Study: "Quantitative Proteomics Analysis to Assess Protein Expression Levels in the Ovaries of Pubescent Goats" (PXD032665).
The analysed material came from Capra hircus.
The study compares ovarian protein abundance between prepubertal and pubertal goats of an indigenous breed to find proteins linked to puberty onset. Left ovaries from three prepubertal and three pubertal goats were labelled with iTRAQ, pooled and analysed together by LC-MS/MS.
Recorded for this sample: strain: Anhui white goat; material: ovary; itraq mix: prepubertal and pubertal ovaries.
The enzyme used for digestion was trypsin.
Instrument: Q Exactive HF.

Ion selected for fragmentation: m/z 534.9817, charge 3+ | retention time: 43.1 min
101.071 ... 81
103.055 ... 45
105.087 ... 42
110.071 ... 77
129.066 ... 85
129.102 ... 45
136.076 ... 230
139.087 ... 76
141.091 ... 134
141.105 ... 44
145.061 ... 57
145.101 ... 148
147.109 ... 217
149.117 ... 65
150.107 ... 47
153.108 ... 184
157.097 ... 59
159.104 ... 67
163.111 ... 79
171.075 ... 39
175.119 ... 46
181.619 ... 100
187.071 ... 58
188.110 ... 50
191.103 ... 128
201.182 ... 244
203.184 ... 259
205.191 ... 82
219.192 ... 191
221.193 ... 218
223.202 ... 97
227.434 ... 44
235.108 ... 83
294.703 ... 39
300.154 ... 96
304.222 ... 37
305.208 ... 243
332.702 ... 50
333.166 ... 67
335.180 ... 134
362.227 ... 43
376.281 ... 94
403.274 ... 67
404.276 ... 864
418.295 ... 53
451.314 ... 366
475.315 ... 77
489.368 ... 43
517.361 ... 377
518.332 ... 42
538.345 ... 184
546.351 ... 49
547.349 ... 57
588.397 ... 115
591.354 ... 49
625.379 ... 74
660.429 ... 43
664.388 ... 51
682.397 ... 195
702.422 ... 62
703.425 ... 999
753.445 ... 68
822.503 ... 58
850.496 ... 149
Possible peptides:
1) (+304.21)-VIADFAGSSK(+304.21), confident
Elemental formula: C58[13C]14H119N17[15N]2O21
Calculated monoisotopic mass: 1601.9238 Da
Intensity explained: 51%
Cleavages seen: 9 of 9
Measured neutral mass: 1601.923 Da
Peak labels:
AG-CO internal: 101.071
AG internal: 129.066
GS internal: 145.061
AD internal: 187.071
IAD internal: 300.154
whole tag: 305.208
y4-H2O^2: 332.702
a1: 376.281
b1: 404.276
y1: 451.314
a2: 489.368
b2: 517.361
y2: 538.345
b3: 588.397
y3: 625.379
y4-H2O: 664.388
y4: 682.397
b4: 703.425
y5: 753.445
b5: 850.496